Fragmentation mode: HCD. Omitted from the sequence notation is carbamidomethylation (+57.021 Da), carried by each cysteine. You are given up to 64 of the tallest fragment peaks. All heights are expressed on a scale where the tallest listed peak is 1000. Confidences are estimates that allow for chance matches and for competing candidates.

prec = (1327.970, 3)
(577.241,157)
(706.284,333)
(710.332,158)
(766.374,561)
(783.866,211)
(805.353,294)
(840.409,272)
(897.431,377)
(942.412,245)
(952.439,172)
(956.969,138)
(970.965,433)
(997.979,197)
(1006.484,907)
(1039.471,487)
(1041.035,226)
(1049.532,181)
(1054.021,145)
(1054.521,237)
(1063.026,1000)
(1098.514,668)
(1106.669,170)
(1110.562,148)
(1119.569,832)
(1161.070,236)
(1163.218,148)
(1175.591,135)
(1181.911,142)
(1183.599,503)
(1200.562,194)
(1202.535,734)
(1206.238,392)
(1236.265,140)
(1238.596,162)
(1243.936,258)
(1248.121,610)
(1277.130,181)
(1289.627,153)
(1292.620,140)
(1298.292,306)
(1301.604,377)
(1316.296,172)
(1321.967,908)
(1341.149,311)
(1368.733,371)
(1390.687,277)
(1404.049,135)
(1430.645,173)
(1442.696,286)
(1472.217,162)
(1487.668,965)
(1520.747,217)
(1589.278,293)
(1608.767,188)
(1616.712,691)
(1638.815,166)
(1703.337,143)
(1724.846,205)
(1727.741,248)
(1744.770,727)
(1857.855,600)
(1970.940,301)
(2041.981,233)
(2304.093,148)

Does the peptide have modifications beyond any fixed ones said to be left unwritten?
The answer is no.

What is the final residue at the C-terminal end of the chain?
A, that is, alanine.

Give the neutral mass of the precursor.
That works out to 3980.888 Da: (m/z − 1.00728) × 3.

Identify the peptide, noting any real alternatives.
- EFYHEVHRPSHFLNFALLQEGEVYSADREDLYA (prob. 0.99)

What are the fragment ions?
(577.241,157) [b4]
(706.284,333) [b5]
(710.332,158) [b11^2]
(766.374,561) [y6]
(783.866,211) [b12^2]
(805.353,294) [b6]
(840.409,272) [b13^2]
(897.431,377) [b14^2]
(942.412,245) [b7]
(952.439,172) [y8]
(956.969,138) [n/a]
(970.965,433) [b15^2]
(997.979,197) [b16-NH3^2]
(1006.484,907) [b16^2]
(1039.471,487) [y9]
(1041.035,226) [n/a]
(1049.532,181) [n/a]
(1054.021,145) [b17-H2O^2]
(1054.521,237) [b17-NH3^2]
(1063.026,1000) [b17^2]
(1098.514,668) [b8]
(1106.669,170) [n/a]
(1110.562,148) [b18-H2O^2]
(1119.569,832) [b18^2]
(1161.070,236) [n/a]
(1163.218,148) [n/a]
(1175.591,135) [n/a]
(1181.911,142) [n/a]
(1183.599,503) [b19^2]
(1200.562,194) [n/a]
(1202.535,734) [y10]
(1206.238,392) [n/a]
(1236.265,140) [n/a]
(1238.596,162) [n/a]
(1243.936,258) [n/a]
(1248.121,610) [b20^2]
(1277.130,181) [n/a]
(1289.627,153) [n/a]
(1292.620,140) [n/a]
(1298.292,306) [n/a]
(1301.604,377) [y11]
(1316.296,172) [n/a]
(1321.967,908) [precursor-H2O^3]
(1341.149,311) [b22^2]
(1368.733,371) [n/a]
(1390.687,277) [b23^2]
(1404.049,135) [n/a]
(1430.645,173) [y12]
(1442.696,286) [y25^2]
(1472.217,162) [b24^2]
(1487.668,965) [y13]
(1520.747,217) [y26^2]
(1589.278,293) [y27^2]
(1608.767,188) [b27^2]
(1616.712,691) [y14]
(1638.815,166) [y28^2]
(1703.337,143) [y29^2]
(1724.846,205) [n/a]
(1727.741,248) [y15-NH3]
(1744.770,727) [y15]
(1857.855,600) [y16]
(1970.940,301) [y17]
(2041.981,233) [y18]
(2304.093,148) [n/a]

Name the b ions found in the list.
b4, b5, b6, b7, b8, b11, b12, b13, b14, b15, b16, b17, b18, b19, b20, b22, b23, b24 and b27.

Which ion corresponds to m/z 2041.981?
What appears at m/z 2041.981 is y18, namely the last 18 residues (ALLQEGEVYSADREDLYA), charge 1+.

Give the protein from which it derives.
Pre-mRNA-processing-splicing factor 8 (PRPF8, Q6P2Q9), residues 2303 to 2335.